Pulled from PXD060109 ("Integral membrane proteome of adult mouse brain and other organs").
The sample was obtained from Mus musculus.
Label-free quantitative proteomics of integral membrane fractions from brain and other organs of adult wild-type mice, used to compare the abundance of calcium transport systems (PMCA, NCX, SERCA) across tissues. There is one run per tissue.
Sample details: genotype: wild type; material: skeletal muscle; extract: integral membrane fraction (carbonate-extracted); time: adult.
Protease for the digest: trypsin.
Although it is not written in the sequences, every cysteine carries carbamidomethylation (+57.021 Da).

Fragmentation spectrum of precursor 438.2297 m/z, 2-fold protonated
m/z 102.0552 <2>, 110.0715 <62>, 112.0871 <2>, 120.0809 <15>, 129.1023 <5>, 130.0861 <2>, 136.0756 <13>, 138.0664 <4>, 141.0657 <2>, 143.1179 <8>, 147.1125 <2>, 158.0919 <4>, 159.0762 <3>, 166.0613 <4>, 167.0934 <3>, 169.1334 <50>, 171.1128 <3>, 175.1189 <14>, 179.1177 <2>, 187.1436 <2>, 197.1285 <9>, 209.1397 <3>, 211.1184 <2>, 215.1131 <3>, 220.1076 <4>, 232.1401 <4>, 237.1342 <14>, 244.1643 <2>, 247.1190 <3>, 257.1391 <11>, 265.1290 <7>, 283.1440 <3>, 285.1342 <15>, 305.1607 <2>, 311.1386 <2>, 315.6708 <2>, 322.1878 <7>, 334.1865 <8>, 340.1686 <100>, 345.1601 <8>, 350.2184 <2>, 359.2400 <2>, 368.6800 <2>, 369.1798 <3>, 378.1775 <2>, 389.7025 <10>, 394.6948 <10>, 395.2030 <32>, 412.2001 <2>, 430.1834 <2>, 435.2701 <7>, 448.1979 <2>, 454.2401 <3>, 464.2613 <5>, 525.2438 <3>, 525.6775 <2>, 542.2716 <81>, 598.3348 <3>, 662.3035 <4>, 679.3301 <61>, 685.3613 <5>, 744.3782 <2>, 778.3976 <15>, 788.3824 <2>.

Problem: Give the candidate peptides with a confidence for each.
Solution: {"PVHFYGR": "99%"}

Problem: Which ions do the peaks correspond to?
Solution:
* 175.1189 = y1
* 232.1401 = y2
* 395.2030 = y3
* 542.2716 = y4
* 679.3301 = y5
* 340.1686 = y5^2+
* 778.3976 = y6
* 389.7025 = y6^2+
* 197.1285 = b2
* 334.1865 = b3
* 158.0919 = y1-17
* 215.1131 = y2-17
* 378.1775 = y3-17
* 525.2438 = y4-17
* 662.3035 = y5-17
* 179.1177 = b2-18
* 169.1334 = a2
* 209.1397 = internal-VH-28
* 237.1342 = internal-VH
* 257.1391 = internal-HF-28
* 283.1440 = internal-FY-28
* 285.1342 = internal-HF
* 311.1386 = internal-FY
* 448.1979 = internal-HFY
* 110.0715 = imm H
* 112.0871 = imm R-17
* 120.0809 = imm F
* 136.0756 = imm Y

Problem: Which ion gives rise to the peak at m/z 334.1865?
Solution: m/z 334.1865 represents b3, namely the first 3 residues (PVH), charge 1+.

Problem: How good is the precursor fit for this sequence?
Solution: Compared with the calculated m/z (438.2298), the error amounts to -0.1 ppm.